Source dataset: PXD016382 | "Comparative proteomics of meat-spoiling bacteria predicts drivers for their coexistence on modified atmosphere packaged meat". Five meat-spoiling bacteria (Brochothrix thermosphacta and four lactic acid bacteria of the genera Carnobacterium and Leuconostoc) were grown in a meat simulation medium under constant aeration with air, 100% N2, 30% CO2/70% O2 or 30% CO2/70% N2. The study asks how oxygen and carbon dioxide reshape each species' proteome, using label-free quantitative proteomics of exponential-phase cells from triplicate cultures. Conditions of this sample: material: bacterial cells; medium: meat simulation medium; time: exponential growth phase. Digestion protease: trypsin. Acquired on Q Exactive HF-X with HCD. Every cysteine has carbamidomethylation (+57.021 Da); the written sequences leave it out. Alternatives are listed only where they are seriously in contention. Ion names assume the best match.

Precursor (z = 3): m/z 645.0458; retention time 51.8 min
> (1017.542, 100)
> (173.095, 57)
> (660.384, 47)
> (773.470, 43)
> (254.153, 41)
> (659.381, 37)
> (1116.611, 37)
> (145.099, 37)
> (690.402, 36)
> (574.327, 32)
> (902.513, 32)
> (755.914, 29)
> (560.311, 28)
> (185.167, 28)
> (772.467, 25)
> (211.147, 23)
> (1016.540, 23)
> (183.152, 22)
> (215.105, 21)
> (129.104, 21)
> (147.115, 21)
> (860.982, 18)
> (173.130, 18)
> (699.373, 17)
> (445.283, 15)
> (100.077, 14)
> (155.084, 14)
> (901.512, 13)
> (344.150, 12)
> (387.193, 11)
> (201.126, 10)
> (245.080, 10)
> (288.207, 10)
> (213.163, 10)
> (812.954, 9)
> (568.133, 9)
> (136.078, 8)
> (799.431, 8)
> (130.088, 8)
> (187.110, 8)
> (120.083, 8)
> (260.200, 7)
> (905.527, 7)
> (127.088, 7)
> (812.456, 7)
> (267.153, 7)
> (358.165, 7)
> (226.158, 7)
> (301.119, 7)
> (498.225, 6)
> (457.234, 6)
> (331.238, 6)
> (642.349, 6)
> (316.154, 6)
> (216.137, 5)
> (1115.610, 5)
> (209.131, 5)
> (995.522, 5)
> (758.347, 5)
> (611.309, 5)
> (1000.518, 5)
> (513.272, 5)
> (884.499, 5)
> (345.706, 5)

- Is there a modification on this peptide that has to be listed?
  No.

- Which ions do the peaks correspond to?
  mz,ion
288.207,y2
690.402,y6
345.706,y6++
905.527,y8
642.349,y11++
699.373,y12++
755.914,y13++
812.456,y14++
860.982,y15++
574.327,y15+++
213.163,b2
901.512,y16-H2O++
185.167,a2
120.083,immonium F
136.078,immonium Y
812.954,y14++ M+1

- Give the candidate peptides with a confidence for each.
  {"LVPLINSYQSKPGTFLR": "confident"}
Likely interfering peptide: ATVDELVDNAIK, charge 2, m/z 644.35; its peaks: y1 147.115, b2 173.095, y2 260.200, y3 331.238, b4 387.193, y4 445.283, y5 560.311, y6 659.381, y7 772.467, y9 1016.540, y10 1115.610